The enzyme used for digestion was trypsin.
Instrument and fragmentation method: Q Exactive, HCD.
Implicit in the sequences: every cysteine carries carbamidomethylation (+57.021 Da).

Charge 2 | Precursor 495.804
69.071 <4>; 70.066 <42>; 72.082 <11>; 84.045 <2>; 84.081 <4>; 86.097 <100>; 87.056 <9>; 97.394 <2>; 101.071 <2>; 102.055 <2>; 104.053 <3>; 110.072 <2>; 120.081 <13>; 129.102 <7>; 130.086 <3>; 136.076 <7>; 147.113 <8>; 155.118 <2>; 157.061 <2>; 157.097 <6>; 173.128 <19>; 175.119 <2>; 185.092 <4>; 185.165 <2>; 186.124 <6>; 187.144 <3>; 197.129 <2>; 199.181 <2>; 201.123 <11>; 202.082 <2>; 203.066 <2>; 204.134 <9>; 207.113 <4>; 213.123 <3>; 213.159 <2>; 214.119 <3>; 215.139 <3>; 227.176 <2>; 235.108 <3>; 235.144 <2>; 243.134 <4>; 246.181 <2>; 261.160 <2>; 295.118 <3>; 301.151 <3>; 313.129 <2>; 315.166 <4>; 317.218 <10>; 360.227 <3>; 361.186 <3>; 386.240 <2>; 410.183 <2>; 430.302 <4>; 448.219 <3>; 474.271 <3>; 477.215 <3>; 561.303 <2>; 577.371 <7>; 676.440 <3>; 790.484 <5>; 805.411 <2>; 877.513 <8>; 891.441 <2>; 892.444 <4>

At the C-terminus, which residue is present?
K = lysine.

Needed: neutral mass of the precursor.
Taking the proton mass 1.00728 off the m/z and then multiplying by 2 gives 989.593 Da.

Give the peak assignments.
147.113 y1 +K, 204.134 y2 +G, 317.218 y3 +I, 430.302 y4 +I, 577.371 y5 +F, 676.440 y6 +V, 790.484 y7 +N, 877.513 y8 +S, 201.123 b2 +IS, 315.166 b3 +N, 561.303 b5 +VF, 129.102 y1-H2O, 130.086 y1-NH3, 186.124 y2-H2O, 173.128 a2, 199.181 internal-II-CO, 202.082 internal-SN, 214.119 internal-NV, 227.176 internal-II, 261.160 internal-FI, 301.151 internal-SNV, 360.227 internal-VFI, 361.186 internal-NVF, 448.219 internal-SNVF, 474.271 internal-NVFI, 72.082 immonium V, 84.081 immonium K-NH3, 86.097 immonium L/I, 87.056 immonium N, 120.081 immonium F

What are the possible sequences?
ISNVFIIGK
Confidence: 99%